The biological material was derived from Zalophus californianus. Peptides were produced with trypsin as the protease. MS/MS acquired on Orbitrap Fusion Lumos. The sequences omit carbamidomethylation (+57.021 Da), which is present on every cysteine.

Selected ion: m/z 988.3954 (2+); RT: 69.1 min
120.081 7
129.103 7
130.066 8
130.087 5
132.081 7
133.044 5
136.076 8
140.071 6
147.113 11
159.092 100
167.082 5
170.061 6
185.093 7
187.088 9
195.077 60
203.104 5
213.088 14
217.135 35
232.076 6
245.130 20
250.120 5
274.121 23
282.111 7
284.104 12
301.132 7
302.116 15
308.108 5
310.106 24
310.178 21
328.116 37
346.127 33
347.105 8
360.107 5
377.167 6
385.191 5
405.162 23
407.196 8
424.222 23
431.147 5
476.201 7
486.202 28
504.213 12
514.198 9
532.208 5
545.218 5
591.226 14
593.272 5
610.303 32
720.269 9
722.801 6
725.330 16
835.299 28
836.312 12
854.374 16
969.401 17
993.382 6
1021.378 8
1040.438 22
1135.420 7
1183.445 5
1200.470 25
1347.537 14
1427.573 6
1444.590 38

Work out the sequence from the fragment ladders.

The neutral mass of the precursor (m/z 988.3954, 2+) is 1974.776 Da.

The y series goes from the C-terminus, and its starting value is water plus a proton (19.018):
y1 147.113: +128.095 = K
y2 310.178: +163.065 = Y
y3 424.222: +114.044 = N
y4 610.303: +186.081 = W
y5 725.330: +115.027 = D
y6 854.374: +129.044 = E
y7 969.401: +115.027 = D
y8 1040.438: +71.037 = A
y9 1200.470: +160.032 = C(+57.02)
y10 1347.537: +147.067 = F
y11 1444.590: +97.053 = P
Step from the last y ion to MH+: 531.19 = unidentified residues

b-ion ladder, read starting at the N-terminus, from a single proton (1.007):
b? 346.127: +345.120 = unidentified residues
b? 532.208: +186.081 = W

These singly charged ions give only part of the sequence: (345.120 Da)WPFCADEDWNYK.

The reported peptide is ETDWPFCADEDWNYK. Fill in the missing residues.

Gap 345.120 -> ETD (345.117)
The peptide's calculated mass is 1974.773 Da.

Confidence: confident, 99%
Peaks accounted for:
147.113  y1 +K
310.178  y2 +Y
424.222  y3 +N
610.303  y4 +W
725.330  y5 +D
854.374  y6 +E
969.401  y7 +D
1040.438  y8 +A
1200.470  y9 +C
1347.537  y10 +F
1444.590  y11 +P
722.801  y11++
346.127  b3 +ETD
532.208  b4 +W
129.103  y1-H2O
130.087  y1-NH3
407.196  y3-NH3
593.272  y4-NH3
476.201  y7-H2O++
1183.445  y9-NH3
1427.573  y11-NH3
213.088  b2-H2O
328.116  b3-H2O
514.198  b4-H2O
203.104  a2
504.213  a4
217.135  int. PF-CO
232.076  int. CA
245.130  int. PF
274.121  int. DW-CO
301.132  int. WN
302.116  int. DW
308.108  int. FC
347.105  int. CAD
360.107  int. DED
405.162  int. PFC
431.147  int. ADED
591.226  int. PFCAD
720.269  int. PFCADE
120.081  immonium F
133.044  immonium C(cam)
136.076  immonium Y
159.092  immonium W